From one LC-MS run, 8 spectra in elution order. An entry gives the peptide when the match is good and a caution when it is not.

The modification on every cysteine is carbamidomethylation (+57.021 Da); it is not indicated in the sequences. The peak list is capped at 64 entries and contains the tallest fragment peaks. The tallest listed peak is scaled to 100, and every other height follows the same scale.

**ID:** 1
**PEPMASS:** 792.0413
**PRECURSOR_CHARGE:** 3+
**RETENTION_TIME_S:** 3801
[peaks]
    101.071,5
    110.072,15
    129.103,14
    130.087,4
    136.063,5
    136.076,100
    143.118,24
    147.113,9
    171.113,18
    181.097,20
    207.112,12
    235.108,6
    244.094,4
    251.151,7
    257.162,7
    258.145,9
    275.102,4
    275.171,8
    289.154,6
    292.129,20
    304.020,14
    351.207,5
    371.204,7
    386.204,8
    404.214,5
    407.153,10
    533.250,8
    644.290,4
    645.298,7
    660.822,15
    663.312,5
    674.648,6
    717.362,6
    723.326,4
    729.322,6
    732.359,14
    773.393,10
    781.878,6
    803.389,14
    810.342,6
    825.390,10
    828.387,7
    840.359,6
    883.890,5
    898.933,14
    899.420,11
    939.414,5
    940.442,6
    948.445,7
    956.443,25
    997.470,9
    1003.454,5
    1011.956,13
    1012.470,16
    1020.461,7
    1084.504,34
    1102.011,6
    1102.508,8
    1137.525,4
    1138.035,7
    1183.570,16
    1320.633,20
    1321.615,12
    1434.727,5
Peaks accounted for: imm(Y) 136.076; y_10 1084.504; y_17^2+ 956.443; a_2 143.118; y_12 1320.633; internal YQ 292.129; b_2 171.113; y_11 1183.570; imm(H) 110.072; y_12^2+ 660.822; y_1-H2O 129.103; y_16^2+ 898.933; y_7 803.389; y_6 732.359; y_18-NH3^2+ 1011.956; internal AY-CO 207.112; internal YQD 407.153; y_15^2+ 825.390; y_1 147.113; y_9 997.470; y_2-NH3 258.145; y_2 275.171; y_19^2+ 13C 1102.508; y_4 533.250; y_3-H2O 386.204; y_2-H2O 257.162; internal IH 251.151; y_18^2+ 1020.461; y_20^2+ 13C 1138.035; y_5-NH3 13C 645.298; internal AY 235.108; y_8 940.442; y_13^2+ 717.362; y_14^2+ 781.878; y_19^2+ 1102.011; imm(Q) 101.071; y_3 404.214; y_1-NH3 130.087; y_20^2+ 1137.525; internal QD 244.094; y_5-NH3 644.290
Candidate: VAYQDFSEIHVSGHAAQEEQK selected as M+1
Est. probability: 0.99
PTMs: none | Matched intensity: 75% | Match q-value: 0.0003 | Source protein: Ribonuclease J (rnj, A0AAI8MQ03) | Residues whose order the peaks leave open: A16-Q17

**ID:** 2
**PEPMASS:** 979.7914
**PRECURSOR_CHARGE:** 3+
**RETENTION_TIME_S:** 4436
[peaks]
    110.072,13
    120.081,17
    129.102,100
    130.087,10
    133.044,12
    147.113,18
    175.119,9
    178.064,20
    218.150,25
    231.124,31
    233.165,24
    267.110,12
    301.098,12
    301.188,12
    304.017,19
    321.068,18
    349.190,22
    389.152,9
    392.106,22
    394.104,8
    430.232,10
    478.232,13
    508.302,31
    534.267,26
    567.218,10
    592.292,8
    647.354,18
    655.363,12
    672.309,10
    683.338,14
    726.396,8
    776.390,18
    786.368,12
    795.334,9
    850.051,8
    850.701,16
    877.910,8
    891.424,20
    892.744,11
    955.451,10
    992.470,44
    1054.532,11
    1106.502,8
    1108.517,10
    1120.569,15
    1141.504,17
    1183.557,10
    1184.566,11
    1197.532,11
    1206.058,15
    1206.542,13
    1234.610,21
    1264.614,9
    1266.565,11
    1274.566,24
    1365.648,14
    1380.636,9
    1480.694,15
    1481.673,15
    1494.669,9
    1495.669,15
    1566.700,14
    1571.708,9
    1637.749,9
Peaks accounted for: y_1-H2O 129.102; y_9 992.470; b_4-H2O 508.302; y_5 534.267; y_2 218.150; y_22^2+ 1274.566; a_2 233.165; y_3 349.190; y_11 1234.610; y_8 891.424; y_7 776.390; y_1 147.113; y_6 647.354; y_20^2+ 1141.504; imm(F) 120.081; y_13 1480.694; y_10 1120.569; y_12 1365.648; y_12^2+ 683.338; b_8^2+ 478.232; imm(H) 110.072; internal HE 267.110; imm(C(cam)) 133.044; b_5 655.363; b_13^2+ 786.368; y_21-NH3^2+ 1197.532; b_9 1054.532; b_10 13C 1184.566; y_23^3+ 892.744; b_11^2+ 672.309; b_10 1183.557; y_1-NH3 130.087; b_8 955.451; b_13 1571.708; internal VEC 389.152; b_10^2+ 592.292; b_6 726.396
Candidate: FLKHEANDVECIDMNKTDELGQMAK selected as M+1
Est. probability: 0.99
PTMs: only the fixed ones | Matched intensity: 66% | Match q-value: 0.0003 | Residues whose order the peaks leave open: F1-L2, H4-E5, N7-D8, G21-Q22

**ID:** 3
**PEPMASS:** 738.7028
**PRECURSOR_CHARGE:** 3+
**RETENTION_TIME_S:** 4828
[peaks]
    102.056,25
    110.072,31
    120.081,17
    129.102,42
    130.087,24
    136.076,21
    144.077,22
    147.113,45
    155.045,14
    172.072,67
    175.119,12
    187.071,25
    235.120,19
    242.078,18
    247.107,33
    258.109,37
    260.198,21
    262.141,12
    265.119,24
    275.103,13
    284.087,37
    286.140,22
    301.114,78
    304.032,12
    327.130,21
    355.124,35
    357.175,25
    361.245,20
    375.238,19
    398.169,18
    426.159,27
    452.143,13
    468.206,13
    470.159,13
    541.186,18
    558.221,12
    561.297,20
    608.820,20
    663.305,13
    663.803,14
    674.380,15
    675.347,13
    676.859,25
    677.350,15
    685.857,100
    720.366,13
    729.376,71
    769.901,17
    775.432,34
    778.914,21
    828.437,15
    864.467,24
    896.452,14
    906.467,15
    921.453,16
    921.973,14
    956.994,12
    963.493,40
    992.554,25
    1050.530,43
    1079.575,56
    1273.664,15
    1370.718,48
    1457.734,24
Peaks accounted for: y_14^2+ 685.857; b_3 301.114; y_15^2+ 729.376; b_2 172.072; y_11 1079.575; y_14 1370.718; y_1 147.113; y_1-H2O 129.102; b_3-NH3 284.087; internal GEA 258.109; b_4-NH3 355.124; imm(H) 110.072; internal ADAV 357.175; internal GE 187.071; y_14-H2O^2+ 676.859; y_10 992.554; imm(E) 102.056; y_15 1457.734; y_1-NH3 130.087; a_2 144.077; internal DAV 286.140; y_2 260.198; y_16^2+ 778.914; y_12^2+ 608.820; y_3 361.245; b_6-NH3 541.186; y_16-H2O^2+ 769.901; y_13 1273.664; y_14-NH3^2+ 677.350; y_17^2+ 828.437; b_2-NH3 155.045; b_5-NH3 470.159; y_15-H2O^2+ 720.366; y_20^2+ 956.994; b_6 558.221
Candidate: NGEADAVVSPGHSGATMSLATLK selected as M+1
Est. probability: 0.99
PTMs: none | Matched intensity: 66% | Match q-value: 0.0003 | Source protein: Phosphate acyltransferase (plsX, A0AAI8QHS0) | Residues whose order the peaks leave open: N1-G2, A4-A6, G14-A20

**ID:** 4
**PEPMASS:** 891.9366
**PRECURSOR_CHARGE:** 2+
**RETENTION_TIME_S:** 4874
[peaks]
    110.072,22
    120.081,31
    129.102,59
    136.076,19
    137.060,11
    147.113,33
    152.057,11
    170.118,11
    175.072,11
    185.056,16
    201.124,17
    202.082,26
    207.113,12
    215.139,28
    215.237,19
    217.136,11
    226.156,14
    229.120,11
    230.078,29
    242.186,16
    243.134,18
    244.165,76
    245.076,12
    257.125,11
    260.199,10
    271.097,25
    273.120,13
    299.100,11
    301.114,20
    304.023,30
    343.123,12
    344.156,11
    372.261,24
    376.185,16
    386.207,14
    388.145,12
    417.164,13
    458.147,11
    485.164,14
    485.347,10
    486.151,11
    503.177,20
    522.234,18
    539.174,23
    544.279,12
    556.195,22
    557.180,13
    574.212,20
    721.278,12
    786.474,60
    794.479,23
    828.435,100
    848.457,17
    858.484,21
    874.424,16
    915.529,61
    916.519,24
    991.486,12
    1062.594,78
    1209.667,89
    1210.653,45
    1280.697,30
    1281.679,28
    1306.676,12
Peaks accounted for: y_11 1209.667; y_10 1062.594; y_2 244.165; y_9 915.529; y_1-H2O 129.102; y_1 147.113; imm(F) 120.081; y_12 1280.697; y_3 372.261; b_6-H2O 556.195; b_5 503.177; internal NN(+0.98)A 301.114; b_6 574.212; b_2-H2O 185.056; b_5-H2O 485.164; y_2-H2O 226.156; internal NSAL 386.207; internal SAN 273.120; b_6-NH3 557.180; b_7 721.278; internal SNN(+0.98)A 388.145; internal ANSA 344.156; b_5-NH3 486.151; b_3-H2O 299.100; a_2 175.072; y_4 485.347
Candidate: DSNN(+0.98)AAFFSANSALKPK
Est. probability: 0.85
Next best: DSN(+0.98)NAAFFSANSALKPK - 0.10
PTMs: deamidation on N4 | Matched intensity: 47% | Source protein: Type VI secretion protein, EvpB/VC_A0108 family (evpB, A0AAI8MPS7) | Residues whose order the peaks leave open: D1-A5, S9-A13

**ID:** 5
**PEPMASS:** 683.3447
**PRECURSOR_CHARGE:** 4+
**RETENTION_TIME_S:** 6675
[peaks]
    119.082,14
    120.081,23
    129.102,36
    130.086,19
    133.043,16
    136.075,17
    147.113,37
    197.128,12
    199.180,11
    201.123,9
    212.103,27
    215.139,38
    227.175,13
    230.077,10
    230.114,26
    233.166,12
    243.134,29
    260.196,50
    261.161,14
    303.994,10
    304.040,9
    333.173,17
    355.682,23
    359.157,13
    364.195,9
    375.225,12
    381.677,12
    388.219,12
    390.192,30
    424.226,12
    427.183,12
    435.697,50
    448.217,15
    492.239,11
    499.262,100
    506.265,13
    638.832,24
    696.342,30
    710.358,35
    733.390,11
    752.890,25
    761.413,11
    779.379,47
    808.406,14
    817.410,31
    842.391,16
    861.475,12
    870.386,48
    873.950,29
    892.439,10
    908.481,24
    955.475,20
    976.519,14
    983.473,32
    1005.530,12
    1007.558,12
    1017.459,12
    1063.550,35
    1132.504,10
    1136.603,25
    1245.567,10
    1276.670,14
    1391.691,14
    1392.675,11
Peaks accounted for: b_4 499.262; b_7^2+ 435.697; y_2 260.196; b_7 870.386; internal LE-CO 215.139; y_1 147.113; y_1-H2O 129.102; y_9 1063.550; b_6 710.358; b_8 983.473; y_15^2+ 817.410; y_13^2+ 696.342; internal LE 243.134; y_16^2+ 873.950; internal NP 212.103; y_14^2+ 752.890; y_12^2+ 638.832; b_6^2+ 355.682; a_8 955.475; y_1-NH3 130.086; a_7 842.391; imm(C(cam)) 133.043; y_15-H2O^2+ 808.406; y_13 1391.691; y_12 1276.670; y_8 976.519; internal LL 227.175; y_4 506.265; internal GVSD 359.157; y_3 375.225; b_7-NH3^2+ 427.183; y_7 861.475; b_8^2+ 492.239; internal LL-CO 199.180; y_6 733.390; internal DGG 230.077
Candidate: DRLNPNCLLEIDGGVSDKNIMDLK selected as M+1
Est. probability: 0.99
PTMs: only the fixed ones | Matched intensity: 68% | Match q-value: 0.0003 | Source protein: Ribulose-phosphate 3-epimerase (rpe, A0AAI8QGF5) | Residues whose order the peaks leave open: D1-N4, P5-N6, G13-V15, N19-I20

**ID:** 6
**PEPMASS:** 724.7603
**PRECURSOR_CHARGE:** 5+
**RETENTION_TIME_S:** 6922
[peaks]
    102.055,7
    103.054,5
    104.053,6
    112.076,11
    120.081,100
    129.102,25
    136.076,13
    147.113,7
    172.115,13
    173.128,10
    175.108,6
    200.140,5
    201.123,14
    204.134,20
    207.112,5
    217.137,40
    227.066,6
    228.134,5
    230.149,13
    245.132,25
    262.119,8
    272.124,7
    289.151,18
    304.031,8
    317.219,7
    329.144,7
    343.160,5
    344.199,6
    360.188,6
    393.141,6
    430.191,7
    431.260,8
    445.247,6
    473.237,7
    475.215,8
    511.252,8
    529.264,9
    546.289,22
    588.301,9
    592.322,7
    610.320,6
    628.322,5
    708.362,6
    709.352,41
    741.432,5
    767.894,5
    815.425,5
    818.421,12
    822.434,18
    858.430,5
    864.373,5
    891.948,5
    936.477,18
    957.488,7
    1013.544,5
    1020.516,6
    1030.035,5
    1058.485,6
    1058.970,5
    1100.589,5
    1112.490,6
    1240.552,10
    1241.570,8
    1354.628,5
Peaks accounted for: imm(F) 120.081; y_6 709.352; a_2 217.137; b_2 245.132; y_1-H2O 129.102; y_5 546.289; y_2 204.134; y_8 936.477; y_7 822.434; internal VT 201.123; internal TK 230.149; imm(Y) 136.076; internal VT-CO 173.128; y_5-NH3 529.264; internal FN 262.119; y_4 431.260; y_3 317.219; internal AEA 272.124; imm(E) 102.055; y_1 147.113; b_3 344.199; imm(M) 104.053; b_4 445.247; internal YN(+0.98)N 393.141; internal KA 200.140; b_12-NH3^2+ 628.322; internal NL 228.134; b_7 741.432; b_10 1100.589; internal N(+0.98)NI 343.160
Candidate: MLVTKPAPDFTAEAIKADGTFEDSFNLYN(+0.98)NIGK selected as M+1
Est. probability: 0.80
Next best: MLVTKPAPDFTAEAIKADGTFEDSFNLYNN(+0.98)IGK selected as M+1 - 0.10
Source protein: 26 kDa antigen (ahpC, A0AAI8QGK0)

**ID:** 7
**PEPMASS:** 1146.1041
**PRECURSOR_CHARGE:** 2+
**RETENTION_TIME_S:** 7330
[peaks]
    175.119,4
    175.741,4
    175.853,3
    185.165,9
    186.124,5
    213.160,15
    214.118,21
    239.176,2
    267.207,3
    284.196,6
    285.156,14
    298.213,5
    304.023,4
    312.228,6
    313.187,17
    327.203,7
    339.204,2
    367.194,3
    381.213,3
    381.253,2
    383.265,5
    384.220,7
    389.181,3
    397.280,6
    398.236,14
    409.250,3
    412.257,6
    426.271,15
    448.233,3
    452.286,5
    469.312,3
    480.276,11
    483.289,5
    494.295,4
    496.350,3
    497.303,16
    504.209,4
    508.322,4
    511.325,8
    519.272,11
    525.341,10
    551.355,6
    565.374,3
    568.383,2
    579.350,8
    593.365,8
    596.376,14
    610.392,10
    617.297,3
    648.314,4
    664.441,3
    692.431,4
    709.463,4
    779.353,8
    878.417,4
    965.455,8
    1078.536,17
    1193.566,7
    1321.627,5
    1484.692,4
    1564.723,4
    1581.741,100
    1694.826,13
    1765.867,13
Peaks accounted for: y_13 1581.741; internal VN 214.118; y_9 1078.536; internal VVN 313.187; b_4 426.271; b_2 213.160; internal NVA 285.156; b_6 596.376; y_15 1765.867; y_14 1694.826; y_4 519.272; b_5 525.341; a_2 185.165; b_6-NH3 579.350; y_8 965.455; y_6 779.353; y_10 1193.566; internal VAL 284.196; b_3 312.228; internal VVNV 412.257; internal VN-CO 186.124; y_11 1321.627; y_12 1484.692; internal PYQD 504.209; y_13-NH3 1564.723; b_7 709.463; y_7 878.417; y_1 175.119; y_5 648.314; b_7-NH3 692.431; internal PYQ 389.181; internal PYQDL 617.297; y_3 448.233; b_4-NH3 409.250; internal VALP 381.253; a_6 568.383
Candidate: LVVNVALPYQDLSVMEACLR selected as M+1
Est. probability: 0.99
PTMs: only the fixed ones | Matched intensity: 71% | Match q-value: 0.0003 | Source protein: Saccharopine dehydrogenase (LYS1, A0AAI8QG28) | Residues whose order the peaks leave open: L1-V2, C18-L19

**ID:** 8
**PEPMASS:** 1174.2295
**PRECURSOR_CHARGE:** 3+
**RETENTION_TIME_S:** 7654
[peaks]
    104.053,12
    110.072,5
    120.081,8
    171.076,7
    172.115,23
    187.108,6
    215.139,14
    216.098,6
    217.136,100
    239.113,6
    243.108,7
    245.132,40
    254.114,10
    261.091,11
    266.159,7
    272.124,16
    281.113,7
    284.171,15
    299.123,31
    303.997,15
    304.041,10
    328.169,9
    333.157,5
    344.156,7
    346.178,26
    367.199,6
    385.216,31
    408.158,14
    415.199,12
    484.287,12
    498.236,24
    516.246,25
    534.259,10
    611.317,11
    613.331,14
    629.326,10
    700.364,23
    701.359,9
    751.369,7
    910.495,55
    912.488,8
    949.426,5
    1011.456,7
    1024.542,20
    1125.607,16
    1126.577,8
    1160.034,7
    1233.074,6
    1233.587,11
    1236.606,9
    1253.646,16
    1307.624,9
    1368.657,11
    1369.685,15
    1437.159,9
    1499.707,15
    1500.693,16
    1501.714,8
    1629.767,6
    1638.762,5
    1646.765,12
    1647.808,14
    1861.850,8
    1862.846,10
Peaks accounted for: a_2 217.136; y_8 910.495; b_2 245.132; y_3 385.216; b_3 346.178; b_5-H2O 516.246; y_6 700.364; y_9 1024.542; y_10 1125.607; y_11 1253.646; y_13 1499.707; y_2 284.171; y_5 613.331; internal MEF 408.158; internal IT 215.139; y_4 484.287; y_14 1646.765; b_4-H2O 415.199; imm(M) 104.053; y_12 1368.657; internal ME 261.091; b_5 534.259; y_16 13C 1862.846; b_6-H2O 629.326; b_3-H2O 328.169; y_11-NH3 1236.606; y_16 1861.850; imm(F) 120.081; internal QTN 344.156; internal GGQ 243.108; y_2-H2O 266.159; y_14-NH3 1629.767; y_22^2+ 1233.074; internal TH 239.113; internal SQ 216.098; imm(H) 110.072
Candidate: MITSTIMEFFTGGQLSQFMDQTNPLSEVTHK selected as M+2
Est. probability: 0.60
Next best: MITSTIMEFFTGGQLSQ(+0.98)FMDQTNPLSEVTHK selected as M+1 - 0.25; MITSTIMEFFTGGQ(+0.98)LSQFMDQTNPLSEVTHK selected as M+1 - 0.15
Source protein: Multifunctional fusion protein (rpoB, A0ABN0B7Z4)

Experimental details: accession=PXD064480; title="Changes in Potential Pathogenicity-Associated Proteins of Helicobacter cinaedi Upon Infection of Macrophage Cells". The specimen is from Helicobacter cinaedi CCUG 18818 = ATCC BAA-847. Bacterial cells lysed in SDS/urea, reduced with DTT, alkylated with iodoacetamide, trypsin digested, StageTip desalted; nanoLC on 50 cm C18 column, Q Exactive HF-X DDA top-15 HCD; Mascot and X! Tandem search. Recorded for this sample: strain: ATCC BAA-847. Digest: trypsin.